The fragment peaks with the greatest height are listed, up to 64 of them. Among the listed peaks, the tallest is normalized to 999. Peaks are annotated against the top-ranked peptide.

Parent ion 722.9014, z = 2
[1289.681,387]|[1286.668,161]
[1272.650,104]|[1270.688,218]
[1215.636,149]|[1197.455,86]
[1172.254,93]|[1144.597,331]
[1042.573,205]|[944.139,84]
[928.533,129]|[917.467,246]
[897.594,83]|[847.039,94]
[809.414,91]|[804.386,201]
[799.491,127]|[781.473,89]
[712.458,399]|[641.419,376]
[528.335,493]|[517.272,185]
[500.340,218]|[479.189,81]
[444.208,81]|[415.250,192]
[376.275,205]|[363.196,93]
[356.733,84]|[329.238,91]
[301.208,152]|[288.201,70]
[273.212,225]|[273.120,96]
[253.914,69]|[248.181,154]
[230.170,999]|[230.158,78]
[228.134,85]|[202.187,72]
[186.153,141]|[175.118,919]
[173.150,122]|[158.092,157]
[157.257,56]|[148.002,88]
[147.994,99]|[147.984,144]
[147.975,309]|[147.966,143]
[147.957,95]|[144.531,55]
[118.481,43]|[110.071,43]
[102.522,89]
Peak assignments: 175.12 y1 | 517.27 y4 | 804.39 y7 | 917.47 y8 | 1144.60 y11 | 301.21 b1 | 415.25 b3 | 528.34 b4 | 641.42 b5 | 712.46 b6 | 799.49 b7 | 928.53 b8 | 1042.57 b9 | 1270.69 b11 | 158.09 y1-NH3 | 273.12 y2-NH3 | 781.47 b7-H2O | 273.21 a1 | 500.34 a4 | 228.13 int(NL) | 444.21 int(SENL) | 230.17 whole tag
Plausible peptides:
1) [TMT6plex]-AGGIIASENLDR (near certain)
Mods: a TMT 6/10/11-plex tag on the N-terminus; Share of listed intensity explained: 62%; Bond coverage: 9 of 11; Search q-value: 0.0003; Neutral mass: 1443.788 Da

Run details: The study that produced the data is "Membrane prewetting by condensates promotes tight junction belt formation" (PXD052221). Origin (species): Canis lupus familiaris. Experimental condition: strain: MDCK-II. For digestion, trypsin was used. The data come from Orbitrap Fusion Lumos.